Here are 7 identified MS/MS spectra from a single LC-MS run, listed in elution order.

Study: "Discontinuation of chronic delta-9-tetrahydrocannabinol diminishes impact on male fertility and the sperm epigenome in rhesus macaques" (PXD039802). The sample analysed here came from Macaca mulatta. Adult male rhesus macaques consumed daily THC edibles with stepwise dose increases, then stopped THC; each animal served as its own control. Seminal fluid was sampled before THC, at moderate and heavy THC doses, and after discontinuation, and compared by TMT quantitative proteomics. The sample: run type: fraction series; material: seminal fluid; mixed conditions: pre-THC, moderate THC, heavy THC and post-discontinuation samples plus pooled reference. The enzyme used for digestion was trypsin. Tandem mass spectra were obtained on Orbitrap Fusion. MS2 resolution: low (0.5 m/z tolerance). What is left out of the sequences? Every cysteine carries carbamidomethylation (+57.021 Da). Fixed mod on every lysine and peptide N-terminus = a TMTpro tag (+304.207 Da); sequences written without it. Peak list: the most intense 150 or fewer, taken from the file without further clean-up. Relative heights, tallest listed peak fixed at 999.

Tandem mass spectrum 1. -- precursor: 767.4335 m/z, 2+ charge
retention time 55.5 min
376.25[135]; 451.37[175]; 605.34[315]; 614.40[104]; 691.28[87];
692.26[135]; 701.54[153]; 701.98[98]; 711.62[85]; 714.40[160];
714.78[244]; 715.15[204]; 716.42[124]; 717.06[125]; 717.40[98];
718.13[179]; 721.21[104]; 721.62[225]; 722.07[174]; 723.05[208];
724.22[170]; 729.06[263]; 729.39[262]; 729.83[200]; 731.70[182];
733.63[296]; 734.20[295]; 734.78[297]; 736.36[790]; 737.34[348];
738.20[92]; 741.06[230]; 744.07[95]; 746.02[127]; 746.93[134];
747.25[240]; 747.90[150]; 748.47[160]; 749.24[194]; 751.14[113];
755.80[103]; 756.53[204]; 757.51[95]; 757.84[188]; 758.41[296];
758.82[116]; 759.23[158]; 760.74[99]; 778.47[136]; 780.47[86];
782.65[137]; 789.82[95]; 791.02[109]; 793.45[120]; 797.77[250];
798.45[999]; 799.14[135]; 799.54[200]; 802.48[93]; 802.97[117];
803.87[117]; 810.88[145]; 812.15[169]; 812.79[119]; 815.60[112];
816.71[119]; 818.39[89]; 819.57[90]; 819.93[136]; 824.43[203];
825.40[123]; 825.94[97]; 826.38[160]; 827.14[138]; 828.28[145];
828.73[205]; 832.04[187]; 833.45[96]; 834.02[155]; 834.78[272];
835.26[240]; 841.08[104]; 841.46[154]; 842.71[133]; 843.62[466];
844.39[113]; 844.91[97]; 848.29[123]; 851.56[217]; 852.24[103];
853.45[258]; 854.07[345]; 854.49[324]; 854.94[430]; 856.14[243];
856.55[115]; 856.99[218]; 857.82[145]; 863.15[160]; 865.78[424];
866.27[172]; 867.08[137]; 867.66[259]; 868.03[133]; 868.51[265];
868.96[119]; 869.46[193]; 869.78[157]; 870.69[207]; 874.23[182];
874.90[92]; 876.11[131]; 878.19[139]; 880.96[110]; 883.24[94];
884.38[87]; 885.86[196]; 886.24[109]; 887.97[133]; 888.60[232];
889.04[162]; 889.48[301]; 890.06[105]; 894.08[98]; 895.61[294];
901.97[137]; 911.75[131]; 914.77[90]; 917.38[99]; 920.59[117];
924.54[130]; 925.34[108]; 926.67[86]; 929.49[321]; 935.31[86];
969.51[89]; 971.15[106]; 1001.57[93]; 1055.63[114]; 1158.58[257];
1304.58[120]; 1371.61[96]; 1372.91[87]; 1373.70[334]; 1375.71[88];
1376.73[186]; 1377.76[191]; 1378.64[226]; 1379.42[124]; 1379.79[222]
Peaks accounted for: 451.37: y1, 614.40: y2, 798.45: y4, 929.49: y5, 1158.58: y7, 376.25: b1, 605.34: b3, 736.36: b4, 833.45: b5, 758.41: p-H2O(2+), 737.34: b4+i
Putative IDs:
- ATQMPSYK [90%]
Measured neutral mass: 1532.852 Da

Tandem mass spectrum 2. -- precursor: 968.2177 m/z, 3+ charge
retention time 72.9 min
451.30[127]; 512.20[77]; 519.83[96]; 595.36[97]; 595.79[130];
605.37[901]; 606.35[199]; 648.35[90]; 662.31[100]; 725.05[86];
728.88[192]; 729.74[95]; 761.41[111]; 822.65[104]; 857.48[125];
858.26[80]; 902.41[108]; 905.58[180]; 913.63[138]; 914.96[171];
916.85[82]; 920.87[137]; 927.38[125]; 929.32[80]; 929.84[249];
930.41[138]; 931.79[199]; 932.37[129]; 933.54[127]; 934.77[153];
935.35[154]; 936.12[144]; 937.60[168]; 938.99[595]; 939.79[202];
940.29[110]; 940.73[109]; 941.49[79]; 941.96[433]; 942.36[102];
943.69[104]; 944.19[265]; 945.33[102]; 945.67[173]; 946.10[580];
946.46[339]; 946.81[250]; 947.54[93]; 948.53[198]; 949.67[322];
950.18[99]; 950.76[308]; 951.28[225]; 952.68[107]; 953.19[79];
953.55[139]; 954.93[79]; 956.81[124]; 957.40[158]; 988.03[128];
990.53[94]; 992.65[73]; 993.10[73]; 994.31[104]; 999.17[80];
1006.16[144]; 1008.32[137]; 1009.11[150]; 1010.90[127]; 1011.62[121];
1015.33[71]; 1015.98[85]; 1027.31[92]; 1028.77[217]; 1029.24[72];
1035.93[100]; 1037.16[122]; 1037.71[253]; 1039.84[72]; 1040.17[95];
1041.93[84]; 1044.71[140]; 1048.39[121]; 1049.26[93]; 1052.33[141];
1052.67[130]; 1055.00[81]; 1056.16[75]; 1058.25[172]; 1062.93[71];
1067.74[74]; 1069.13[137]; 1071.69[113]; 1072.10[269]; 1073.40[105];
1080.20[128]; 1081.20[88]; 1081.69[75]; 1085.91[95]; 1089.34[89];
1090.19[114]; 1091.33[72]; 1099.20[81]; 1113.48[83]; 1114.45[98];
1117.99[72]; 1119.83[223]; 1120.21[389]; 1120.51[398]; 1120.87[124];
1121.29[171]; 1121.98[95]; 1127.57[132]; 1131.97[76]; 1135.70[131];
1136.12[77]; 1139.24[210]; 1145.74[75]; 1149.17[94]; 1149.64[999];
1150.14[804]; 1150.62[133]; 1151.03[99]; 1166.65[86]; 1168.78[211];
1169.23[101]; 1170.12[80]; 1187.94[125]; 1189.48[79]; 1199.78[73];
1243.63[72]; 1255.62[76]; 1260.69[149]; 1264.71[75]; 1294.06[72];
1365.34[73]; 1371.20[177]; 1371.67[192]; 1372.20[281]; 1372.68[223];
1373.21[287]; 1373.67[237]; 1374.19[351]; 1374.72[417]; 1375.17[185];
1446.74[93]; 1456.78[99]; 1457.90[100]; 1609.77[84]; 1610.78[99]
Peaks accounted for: 451.30: y1, 605.37: y3, 1037.71: y4, 1294.06: y6, 1456.78: y7, 857.48: y9(2+), 1071.69: y13(2+), 648.35: b4, 761.41: b5, 595.36: b9(2+), 1260.69: b10, 1446.74: b11, 1609.77: b12, 1149.64: b15(2+), 1243.63: b10-NH3, 606.35: y3+i, 1457.90: y7+i, 1610.78: b12+i
Putative IDs:
- ASQGISNNLAWYQQKPGK [90%]
Taxon: Macaca mulatta | Measured neutral mass: 2901.631 Da

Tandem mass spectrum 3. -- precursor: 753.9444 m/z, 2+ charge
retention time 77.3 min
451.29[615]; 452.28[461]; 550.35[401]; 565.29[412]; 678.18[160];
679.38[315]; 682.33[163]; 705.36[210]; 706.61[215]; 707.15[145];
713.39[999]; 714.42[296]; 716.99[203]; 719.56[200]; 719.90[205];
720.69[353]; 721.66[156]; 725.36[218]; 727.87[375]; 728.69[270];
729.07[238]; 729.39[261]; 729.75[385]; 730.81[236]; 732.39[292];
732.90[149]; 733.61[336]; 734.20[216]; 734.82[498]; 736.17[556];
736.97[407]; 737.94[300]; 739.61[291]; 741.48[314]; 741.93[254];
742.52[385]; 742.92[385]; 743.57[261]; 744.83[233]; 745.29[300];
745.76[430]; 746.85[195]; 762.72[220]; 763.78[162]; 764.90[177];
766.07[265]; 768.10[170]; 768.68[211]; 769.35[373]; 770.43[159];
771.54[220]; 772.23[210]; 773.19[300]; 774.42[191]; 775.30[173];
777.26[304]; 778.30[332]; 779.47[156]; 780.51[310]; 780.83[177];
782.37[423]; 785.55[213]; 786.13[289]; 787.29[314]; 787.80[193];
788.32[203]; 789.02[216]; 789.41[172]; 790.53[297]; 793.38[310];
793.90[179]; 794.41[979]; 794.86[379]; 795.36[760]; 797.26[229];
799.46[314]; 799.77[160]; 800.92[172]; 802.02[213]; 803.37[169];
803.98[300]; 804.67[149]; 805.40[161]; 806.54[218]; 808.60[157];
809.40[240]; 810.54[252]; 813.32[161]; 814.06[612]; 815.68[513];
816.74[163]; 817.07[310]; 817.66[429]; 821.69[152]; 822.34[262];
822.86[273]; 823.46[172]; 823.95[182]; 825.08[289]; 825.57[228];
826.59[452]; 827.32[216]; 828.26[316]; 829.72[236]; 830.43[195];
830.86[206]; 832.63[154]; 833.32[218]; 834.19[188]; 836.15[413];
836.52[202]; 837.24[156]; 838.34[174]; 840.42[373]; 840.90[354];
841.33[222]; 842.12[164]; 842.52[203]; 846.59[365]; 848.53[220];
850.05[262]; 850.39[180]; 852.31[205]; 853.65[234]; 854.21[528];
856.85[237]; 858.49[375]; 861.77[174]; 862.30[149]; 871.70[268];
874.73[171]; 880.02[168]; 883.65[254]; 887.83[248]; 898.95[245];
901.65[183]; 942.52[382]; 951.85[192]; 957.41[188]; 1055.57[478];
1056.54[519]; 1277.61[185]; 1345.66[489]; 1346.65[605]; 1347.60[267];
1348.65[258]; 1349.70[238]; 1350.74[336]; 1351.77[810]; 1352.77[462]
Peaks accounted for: 451.29: y1, 550.35: y2, 713.39: y3, 942.52: y5, 1055.57: y6, 565.29: b2, 679.38: b3, 794.41: b4, 957.41: b5, 1056.54: b6, 745.29: p-H2O(2+), 714.42: y3+i
Putative IDs:
- FINDYVK [99%]
Measured neutral mass: 1505.874 Da

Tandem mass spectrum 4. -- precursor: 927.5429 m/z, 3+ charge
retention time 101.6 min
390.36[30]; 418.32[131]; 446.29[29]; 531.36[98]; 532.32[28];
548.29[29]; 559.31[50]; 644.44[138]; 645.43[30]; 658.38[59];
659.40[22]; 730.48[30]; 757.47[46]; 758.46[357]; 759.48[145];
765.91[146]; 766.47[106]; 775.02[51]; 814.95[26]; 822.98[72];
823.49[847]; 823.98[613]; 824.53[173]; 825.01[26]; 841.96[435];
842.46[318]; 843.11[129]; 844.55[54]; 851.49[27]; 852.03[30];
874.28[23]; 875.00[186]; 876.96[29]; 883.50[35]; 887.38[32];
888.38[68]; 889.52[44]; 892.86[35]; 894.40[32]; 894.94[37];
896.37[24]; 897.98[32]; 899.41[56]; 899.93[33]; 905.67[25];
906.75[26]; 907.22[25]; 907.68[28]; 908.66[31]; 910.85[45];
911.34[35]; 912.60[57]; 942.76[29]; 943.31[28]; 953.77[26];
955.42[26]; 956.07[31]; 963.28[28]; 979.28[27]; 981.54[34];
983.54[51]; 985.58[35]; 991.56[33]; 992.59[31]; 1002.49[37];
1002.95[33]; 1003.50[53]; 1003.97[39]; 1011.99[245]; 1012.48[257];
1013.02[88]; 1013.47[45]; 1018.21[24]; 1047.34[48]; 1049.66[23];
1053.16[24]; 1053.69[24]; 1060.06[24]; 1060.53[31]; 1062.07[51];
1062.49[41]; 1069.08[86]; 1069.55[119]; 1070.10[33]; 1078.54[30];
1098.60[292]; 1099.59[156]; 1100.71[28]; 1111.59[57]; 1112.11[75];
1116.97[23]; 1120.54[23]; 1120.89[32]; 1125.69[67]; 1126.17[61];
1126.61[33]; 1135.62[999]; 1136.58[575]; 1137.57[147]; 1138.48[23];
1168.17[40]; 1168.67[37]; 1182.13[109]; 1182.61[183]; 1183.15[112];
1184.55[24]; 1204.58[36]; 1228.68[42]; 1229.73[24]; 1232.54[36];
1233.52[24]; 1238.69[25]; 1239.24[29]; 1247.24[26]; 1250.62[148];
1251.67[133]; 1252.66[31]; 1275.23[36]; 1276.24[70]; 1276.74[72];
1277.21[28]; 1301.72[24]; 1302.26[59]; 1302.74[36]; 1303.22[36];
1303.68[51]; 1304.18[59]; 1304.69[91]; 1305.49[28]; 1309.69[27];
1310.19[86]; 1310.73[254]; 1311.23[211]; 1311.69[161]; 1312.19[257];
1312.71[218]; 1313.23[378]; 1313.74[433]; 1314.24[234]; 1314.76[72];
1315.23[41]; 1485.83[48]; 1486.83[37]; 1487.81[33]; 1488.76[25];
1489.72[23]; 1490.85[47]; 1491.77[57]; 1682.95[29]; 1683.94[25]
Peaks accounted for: 446.29: y4, 658.38: y6, 757.47: y7, 844.55: y8, 991.56: y9, 1078.54: y10, 1135.62: y11, 1250.62: y12, 1682.95: y13, 841.96: y13(2+), 1011.99: y16(2+), 1069.55: y17(2+), 1182.61: y19(2+), 418.32: b1, 531.36: b2, 644.44: b3, 758.46: b4, 983.54: b6, 1098.60: b7, 765.91: b8(2+), 823.49: b9(2+), 532.32: b2+i, 645.43: b3+i, 659.40: y6+i, 759.48: b4+i, 1099.59: b7+i, 1136.58: y11+i, 1251.67: y12+i, 1683.94: y13+i
Putative IDs:
- ILLNPQDKDGSFSVVITGLR [99%]
Taxon: Macaca mulatta | Measured neutral mass: 2779.607 Da

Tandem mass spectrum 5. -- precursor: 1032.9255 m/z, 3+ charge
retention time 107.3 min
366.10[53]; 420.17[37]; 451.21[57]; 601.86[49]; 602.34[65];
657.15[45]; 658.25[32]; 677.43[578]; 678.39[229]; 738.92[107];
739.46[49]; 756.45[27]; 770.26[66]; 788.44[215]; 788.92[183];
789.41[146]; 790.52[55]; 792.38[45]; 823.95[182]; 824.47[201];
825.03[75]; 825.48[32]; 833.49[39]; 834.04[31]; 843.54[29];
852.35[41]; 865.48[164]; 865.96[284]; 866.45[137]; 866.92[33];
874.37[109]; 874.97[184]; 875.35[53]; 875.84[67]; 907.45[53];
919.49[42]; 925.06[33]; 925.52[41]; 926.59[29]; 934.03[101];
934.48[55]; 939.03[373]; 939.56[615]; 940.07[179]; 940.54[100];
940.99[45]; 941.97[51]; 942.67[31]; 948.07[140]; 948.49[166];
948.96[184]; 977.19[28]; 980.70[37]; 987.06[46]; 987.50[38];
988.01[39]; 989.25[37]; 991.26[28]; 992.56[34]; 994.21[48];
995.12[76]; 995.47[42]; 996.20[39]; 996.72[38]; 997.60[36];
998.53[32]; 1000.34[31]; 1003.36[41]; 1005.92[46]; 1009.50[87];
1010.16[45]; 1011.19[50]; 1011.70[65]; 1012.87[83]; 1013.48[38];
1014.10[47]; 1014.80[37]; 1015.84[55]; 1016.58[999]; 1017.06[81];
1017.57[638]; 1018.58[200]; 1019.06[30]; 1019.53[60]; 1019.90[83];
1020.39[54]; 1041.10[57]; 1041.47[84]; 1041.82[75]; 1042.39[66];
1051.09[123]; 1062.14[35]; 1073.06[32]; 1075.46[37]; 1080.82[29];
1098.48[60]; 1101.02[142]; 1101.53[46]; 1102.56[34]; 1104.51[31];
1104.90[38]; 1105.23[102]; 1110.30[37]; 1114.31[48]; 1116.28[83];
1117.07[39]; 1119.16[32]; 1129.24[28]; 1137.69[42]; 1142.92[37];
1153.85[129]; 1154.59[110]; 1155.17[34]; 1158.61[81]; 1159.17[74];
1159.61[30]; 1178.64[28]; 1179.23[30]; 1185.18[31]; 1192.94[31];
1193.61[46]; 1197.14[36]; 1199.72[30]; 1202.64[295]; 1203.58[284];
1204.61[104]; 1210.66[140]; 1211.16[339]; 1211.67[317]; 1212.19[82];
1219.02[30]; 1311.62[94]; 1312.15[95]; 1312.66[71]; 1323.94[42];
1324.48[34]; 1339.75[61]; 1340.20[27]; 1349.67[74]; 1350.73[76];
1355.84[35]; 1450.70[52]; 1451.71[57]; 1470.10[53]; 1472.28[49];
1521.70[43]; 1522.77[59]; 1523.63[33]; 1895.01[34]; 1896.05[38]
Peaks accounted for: 451.21: y1, 677.43: y3, 919.49: y5, 1016.58: y6, 1202.64: y7, 1349.67: y8, 1450.70: y9, 1521.70: y10, 420.17: b1, 738.92: b8(2+), 788.44: b9(2+), 823.95: b10(2+), 874.97: b11(2+), 1895.01: b12, 948.49: b12(2+), 1041.47: b13(2+), 1154.59: b15(2+), 1211.16: b16(2+), 865.48: b11-H2O(2+), 939.03: b12-H2O(2+), 678.39: y3+i, 1350.73: y8+i, 1451.71: y9+i, 1896.05: b12+i
Putative IDs:
- DKPM[Oxidation]GPLLVATFWPELPEK [98%]
Measured neutral mass: 3095.755 Da

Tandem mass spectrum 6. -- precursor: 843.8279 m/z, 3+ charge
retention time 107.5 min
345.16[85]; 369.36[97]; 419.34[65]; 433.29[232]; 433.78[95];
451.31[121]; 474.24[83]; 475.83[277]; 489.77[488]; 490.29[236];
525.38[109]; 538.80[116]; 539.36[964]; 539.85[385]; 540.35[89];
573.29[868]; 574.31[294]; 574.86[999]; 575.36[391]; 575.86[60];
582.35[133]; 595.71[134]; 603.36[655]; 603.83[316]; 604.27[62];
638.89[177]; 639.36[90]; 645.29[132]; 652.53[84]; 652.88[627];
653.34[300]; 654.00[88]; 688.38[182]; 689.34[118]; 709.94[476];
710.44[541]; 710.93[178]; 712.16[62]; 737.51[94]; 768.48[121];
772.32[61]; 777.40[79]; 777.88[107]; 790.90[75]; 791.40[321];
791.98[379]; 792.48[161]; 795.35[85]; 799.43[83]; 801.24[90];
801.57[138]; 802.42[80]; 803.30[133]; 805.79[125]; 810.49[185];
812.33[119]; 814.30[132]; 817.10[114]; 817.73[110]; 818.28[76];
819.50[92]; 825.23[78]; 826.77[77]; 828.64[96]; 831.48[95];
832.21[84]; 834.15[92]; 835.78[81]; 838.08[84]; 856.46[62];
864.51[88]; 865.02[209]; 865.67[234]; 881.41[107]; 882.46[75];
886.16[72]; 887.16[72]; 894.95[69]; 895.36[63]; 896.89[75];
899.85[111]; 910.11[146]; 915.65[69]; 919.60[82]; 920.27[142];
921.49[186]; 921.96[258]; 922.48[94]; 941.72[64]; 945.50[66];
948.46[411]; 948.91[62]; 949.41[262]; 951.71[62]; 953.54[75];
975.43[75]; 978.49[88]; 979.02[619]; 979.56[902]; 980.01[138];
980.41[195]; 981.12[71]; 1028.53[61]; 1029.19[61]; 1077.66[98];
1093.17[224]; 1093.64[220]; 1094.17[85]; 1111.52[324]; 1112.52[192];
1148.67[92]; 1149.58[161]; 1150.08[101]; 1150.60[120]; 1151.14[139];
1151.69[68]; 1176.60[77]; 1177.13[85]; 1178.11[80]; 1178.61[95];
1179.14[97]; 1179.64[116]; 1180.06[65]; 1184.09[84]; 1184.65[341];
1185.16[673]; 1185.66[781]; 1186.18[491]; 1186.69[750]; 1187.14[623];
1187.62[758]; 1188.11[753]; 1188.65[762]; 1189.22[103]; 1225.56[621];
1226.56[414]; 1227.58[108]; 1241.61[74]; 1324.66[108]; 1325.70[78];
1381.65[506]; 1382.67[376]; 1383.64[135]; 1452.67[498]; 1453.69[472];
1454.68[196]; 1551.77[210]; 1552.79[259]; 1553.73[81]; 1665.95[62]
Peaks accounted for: 345.16: y3, 474.24: y4, 573.29: y5, 688.38: y6, 948.46: y8, 1111.52: y9, 1225.56: y10, 1324.66: y11, 1381.65: y12, 1452.67: y13, 1551.77: y14, 896.89: y16(2+), 737.51: b1, 369.36: b1(2+), 433.29: b2(2+), 489.77: b3(2+), 1077.66: b4, 539.36: b4(2+), 1148.67: b5, 574.86: b5(2+), 603.36: b6(2+), 652.88: b7(2+), 710.44: b8(2+), 791.98: b9(2+), 865.02: b10(2+), 921.49: b11(2+), 979.56: b12(2+), 1028.53: b13(2+), 1093.17: b14(2+), 1149.58: b15(2+), 1178.61: b16(2+), 838.08: p-H2O(3+), 574.31: y5+i, 1112.52: y9+i, 1226.56: y10+i, 1325.70: y11+i, 1382.67: y12+i, 1453.69: y13+i
Putative IDs:
- KQIVAGVNYFLDVELGR [99%]
Taxon: Macaca mulatta | Measured neutral mass: 2528.462 Da

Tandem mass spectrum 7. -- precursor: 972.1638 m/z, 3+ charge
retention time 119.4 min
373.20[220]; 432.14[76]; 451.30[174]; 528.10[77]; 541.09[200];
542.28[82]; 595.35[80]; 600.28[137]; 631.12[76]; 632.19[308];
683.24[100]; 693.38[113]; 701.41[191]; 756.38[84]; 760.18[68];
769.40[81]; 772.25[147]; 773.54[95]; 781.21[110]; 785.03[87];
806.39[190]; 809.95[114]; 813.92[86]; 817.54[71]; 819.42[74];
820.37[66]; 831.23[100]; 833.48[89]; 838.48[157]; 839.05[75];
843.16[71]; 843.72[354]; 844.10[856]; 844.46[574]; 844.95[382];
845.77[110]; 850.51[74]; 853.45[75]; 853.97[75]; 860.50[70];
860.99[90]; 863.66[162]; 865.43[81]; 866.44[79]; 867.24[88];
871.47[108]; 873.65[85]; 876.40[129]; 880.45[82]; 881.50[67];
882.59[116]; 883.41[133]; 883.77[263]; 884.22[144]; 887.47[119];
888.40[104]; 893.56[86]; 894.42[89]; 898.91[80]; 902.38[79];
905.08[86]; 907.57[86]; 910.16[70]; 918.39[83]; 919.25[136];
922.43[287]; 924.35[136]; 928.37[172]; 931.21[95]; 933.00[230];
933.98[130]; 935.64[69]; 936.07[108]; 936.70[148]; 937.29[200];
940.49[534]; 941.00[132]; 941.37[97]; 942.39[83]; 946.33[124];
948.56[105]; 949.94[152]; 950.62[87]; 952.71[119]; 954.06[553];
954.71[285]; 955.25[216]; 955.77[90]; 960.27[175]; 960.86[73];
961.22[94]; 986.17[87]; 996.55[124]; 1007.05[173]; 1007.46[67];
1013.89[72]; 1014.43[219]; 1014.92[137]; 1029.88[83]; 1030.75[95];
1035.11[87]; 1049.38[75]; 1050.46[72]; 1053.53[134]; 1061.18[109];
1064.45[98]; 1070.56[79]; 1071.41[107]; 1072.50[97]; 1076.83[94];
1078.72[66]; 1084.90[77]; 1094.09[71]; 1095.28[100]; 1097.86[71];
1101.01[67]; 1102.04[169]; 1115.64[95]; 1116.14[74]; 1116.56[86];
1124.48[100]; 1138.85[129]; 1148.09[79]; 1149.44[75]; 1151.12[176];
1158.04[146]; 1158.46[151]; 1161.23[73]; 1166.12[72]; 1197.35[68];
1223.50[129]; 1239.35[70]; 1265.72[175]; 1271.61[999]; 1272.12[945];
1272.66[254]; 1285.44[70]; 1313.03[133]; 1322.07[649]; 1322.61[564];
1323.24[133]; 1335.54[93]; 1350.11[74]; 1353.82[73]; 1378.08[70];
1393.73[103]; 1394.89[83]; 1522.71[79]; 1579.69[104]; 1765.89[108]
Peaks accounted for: 373.20: y3, 600.28: y5, 701.41: y6, 772.25: y7, 887.47: y8, 1335.54: y12, 693.38: b3, 806.39: b4, 863.66: b5, 1049.38: b7, 1393.73: b10, 1579.69: b11, 1765.89: b13, 883.77: b13(2+), 1014.43: b15(2+), 1158.04: b18(2+), 1271.61: b20(2+), 1322.07: b21(2+), 1394.89: b10+i
Putative IDs:
- QLFIGGEACLWGEYVDATNLTPR [90%]
Measured neutral mass: 2913.470 Da